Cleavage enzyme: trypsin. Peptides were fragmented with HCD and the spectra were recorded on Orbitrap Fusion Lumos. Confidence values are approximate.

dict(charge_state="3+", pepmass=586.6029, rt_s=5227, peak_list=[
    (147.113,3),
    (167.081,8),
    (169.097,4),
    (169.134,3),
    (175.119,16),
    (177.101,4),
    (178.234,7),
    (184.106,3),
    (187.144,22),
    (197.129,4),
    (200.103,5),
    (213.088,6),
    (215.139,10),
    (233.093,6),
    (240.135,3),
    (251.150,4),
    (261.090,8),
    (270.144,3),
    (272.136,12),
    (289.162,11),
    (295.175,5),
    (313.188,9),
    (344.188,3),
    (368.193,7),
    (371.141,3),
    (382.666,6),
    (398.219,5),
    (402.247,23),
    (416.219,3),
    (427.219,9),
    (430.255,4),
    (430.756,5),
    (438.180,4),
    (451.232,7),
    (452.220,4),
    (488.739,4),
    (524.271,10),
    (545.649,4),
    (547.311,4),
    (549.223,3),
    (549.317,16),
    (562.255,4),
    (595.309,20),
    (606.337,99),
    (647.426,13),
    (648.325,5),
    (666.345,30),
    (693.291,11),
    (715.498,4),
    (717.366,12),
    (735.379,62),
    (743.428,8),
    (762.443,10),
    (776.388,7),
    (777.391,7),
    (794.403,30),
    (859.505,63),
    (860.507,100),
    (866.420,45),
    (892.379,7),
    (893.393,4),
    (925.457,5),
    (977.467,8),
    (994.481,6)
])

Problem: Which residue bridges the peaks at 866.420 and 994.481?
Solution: The spacing comes out at 128.061. That corresponds to glutamine (Q), residue mass 128.059.

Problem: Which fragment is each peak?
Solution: y1 +R = 175.119; y2 +N = 289.162; y3 +L = 402.247; y4 +F = 549.317; y5 +G = 606.337; y6 +E = 735.379; y6 2+ = 368.193; y7 +M = 866.420; y8 +Q = 994.481; b2 +TL = 215.139; b6 = 693.291; b8 +AQ = 892.379; y2-NH3 = 272.136; y6-H2O = 717.366; y8-H2O 2+ = 488.739; b2-H2O = 197.129; b4-H3PO4 = 427.219; b5-H3PO4 = 524.271; b6-H3PO4 = 595.309; b7-H3PO4 = 666.345; b8-H3PO4 = 794.403; b9-H3PO4 = 925.457; a2 = 187.144; int. PA = 169.097; int. AQ = 200.103; int. ME-CO = 233.093; int. PAA = 240.135; int. ME = 261.090

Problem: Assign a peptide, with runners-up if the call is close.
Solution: TLET(ph)PAAQMEGFLNR
Confidence in the match: 98%
Other possibilities: -